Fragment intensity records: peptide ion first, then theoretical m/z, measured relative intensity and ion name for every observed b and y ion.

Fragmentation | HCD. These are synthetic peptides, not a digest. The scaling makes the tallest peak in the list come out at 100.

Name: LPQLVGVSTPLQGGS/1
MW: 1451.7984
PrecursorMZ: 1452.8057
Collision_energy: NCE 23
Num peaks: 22
339.2027 8 b_3
348.1514 2 y_4
452.2867 5 b_4
551.3552 19 b_5
558.2882 53 y_6
608.3766 12 b_6
659.3359 19 y_7
707.4450 100 b_7
746.3679 20 y_8
794.4771 25 b_8
845.4363 9 y_9
895.5247 91 b_9
902.4578 74 y_10
992.5775 2 b_10
1001.5262 17 y_11
1105.6616 24 b_11
1114.6102 13 y_12
1233.7201 58 b_12
1242.6688 19 y_13
1290.7416 16 b_13
1339.7216 8 y_14
1347.7631 20 b_14

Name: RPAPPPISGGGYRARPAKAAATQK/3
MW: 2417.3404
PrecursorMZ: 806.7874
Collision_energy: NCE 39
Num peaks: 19
147.1128 60 y_1
211.6292 45 b_4^2+
254.1611 30 b_2
260.1555 61 b_5^2+
275.1714 21 y_2
308.6819 20 b_6^2+
325.1983 72 b_3
376.2191 40 y_3
422.2510 22 b_4
589.3304 18 y_6
653.8544 27 b_13^2+
729.4406 22 b_7
816.4727 21 b_8
851.4684 69 b_17^2+
885.5153 31 y_9
950.5292 31 y_19^2+
951.0345 24 b_19^2+
1047.5820 87 y_21^2+
1131.6270 100 y_23^2+

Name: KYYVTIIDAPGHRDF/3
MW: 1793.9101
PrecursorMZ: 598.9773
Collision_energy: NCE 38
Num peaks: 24
166.0863 9 y_1
281.1132 2 y_2
287.6403 8 y_4^2+
292.1656 4 b_2
316.1510 2 y_5^2+
364.6774 51 y_6^2+
400.1959 7 y_7^2+
437.2143 15 y_3
455.2289 9 b_3
554.2973 12 b_4
574.2732 15 y_4
621.3173 3 y_11^2+
631.2947 51 y_5
655.3450 20 b_5
728.3475 100 y_6
768.4291 29 b_6
799.3846 55 y_7
881.5131 2 b_7
914.4115 37 y_8
996.5400 8 b_8
1027.4956 19 y_9
1140.5796 5 y_10
1241.6273 8 y_11
1340.6957 2 y_12

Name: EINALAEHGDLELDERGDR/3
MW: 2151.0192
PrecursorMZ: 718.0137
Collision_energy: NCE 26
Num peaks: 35
175.1190 12 y_1
243.1339 13 b_2
252.1379 4 y_4^2+
316.6592 30 y_5^2+
347.1674 1 y_3
357.1768 15 b_3
374.1726 1 y_6^2+
428.2140 28 b_4
430.7147 8 y_7^2+
495.2360 1 y_8^2+
503.2685 1 y_4
541.2980 7 b_5
551.7780 16 y_9^2+
609.2914 2 y_10^2+
612.3351 4 b_6
632.3110 7 y_5
637.8022 18 y_11^2+
703.3515 1 b_13^2+
706.3317 52 y_12^2+
741.3777 2 b_7
747.3380 1 y_6
770.8530 36 y_13^2+
806.3715 100 y_14^2+
860.4221 1 y_7
862.9136 48 y_15^2+
878.4366 3 b_8
898.4321 23 y_16^2+
955.4536 49 y_17^2+
989.4611 5 b_18^2+
989.4647 5 y_8
1050.4851 4 b_10
1102.5487 2 y_9
1274.5972 1 y_11
1292.6117 1 b_12
1520.7228 2 b_14

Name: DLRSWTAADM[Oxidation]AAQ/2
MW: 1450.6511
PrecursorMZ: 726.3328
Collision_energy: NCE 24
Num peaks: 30
147.0764 100 y_1
218.1135 56 y_2
229.1183 1 b_2
289.1506 15 y_3
385.2194 10 b_3
415.7114 1 b_7^2+
436.1860 8 y_4
451.2299 1 b_8^2+
472.2514 3 b_4
508.7434 13 b_9^2+
551.2130 13 y_5
582.2611 70 b_10^2+
612.2773 2 y_11^2+
617.7797 63 b_11^2+
622.2501 10 y_6
653.2982 25 b_12^2+
658.3307 16 b_5
668.8193 1 y_12^2+
693.2872 9 y_7
759.3784 18 b_6
794.3349 6 y_8
830.4155 22 b_7
901.4526 26 b_8
980.4142 1 y_9
1016.4796 15 b_9
1067.4463 2 y_10
1163.5150 14 b_10
1223.5474 1 y_11
1234.5521 31 b_11
1305.5892 52 b_12

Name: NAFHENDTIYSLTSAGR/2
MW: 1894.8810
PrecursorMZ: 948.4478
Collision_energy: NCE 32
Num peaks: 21
175.1190 26 y_1
186.0873 27 b_2
232.1404 14 y_2
303.1775 9 y_3
333.1557 21 b_3
390.2096 16 y_4
470.2146 39 b_4
491.2572 11 y_5
599.2573 18 b_5
604.3413 9 y_6
691.3734 25 y_7
782.3735 100 y_14^2+
828.3271 9 b_7
854.4366 48 y_8
855.9077 21 y_15^2+
967.5208 19 y_9
1068.5684 50 y_10
1183.5953 27 y_11
1297.6383 62 y_12
1426.6809 87 y_13
1563.7397 20 y_14